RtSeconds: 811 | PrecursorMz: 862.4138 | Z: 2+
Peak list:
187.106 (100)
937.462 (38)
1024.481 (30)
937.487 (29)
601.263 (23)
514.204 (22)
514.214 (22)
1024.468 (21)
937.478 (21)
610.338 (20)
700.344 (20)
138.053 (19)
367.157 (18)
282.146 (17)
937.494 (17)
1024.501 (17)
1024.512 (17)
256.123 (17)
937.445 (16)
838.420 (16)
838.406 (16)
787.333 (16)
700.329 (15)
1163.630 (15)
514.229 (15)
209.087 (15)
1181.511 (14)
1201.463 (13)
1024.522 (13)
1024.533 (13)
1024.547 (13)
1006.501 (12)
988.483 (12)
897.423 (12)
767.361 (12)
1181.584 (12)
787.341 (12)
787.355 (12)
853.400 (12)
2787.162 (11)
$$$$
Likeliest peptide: TPEPPSSAAVSPGTEEPA (confidence 0.90)
Molecular formula: C73H114N18O30
Error: +10.6 ppm
Bond coverage: 5 of 17
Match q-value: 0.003
Protein: Ubiquitin-like protein ATG12 (ATG12, O94817)
Measured neutral mass: 1722.813 Da
Residues whose order the peaks leave open: T1-A8, P12-E16, P17-A18
Peaks accounted for: 187.106 y2 | 282.146 int. PPS | 514.214 int. PGTEE | 700.329 y7 | 767.361 b8 | 787.341 y8 | 838.406 b9 | 853.400 p-H2O(2+) | 937.462 b10 | 1006.501 b11-H2O | 1024.501 b11

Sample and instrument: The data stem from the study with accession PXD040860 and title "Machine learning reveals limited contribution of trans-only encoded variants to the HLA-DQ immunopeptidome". Organism(s): Homo sapiens. The sample: run type: fraction series; strain: IHW09075; material: HLA-homozygous B lymphoblastoid cells; medium: RPMI with 15% fetal bovine serum and sodium pyruvate; extract: HLA-DQ-bound peptides (SPVL3 antibody affinity eluate); fraction: RP-HPLC fraction 17. Digestion protocol: none (no protease). The experiment used TripleTOF 5600 as its mass spectrometer.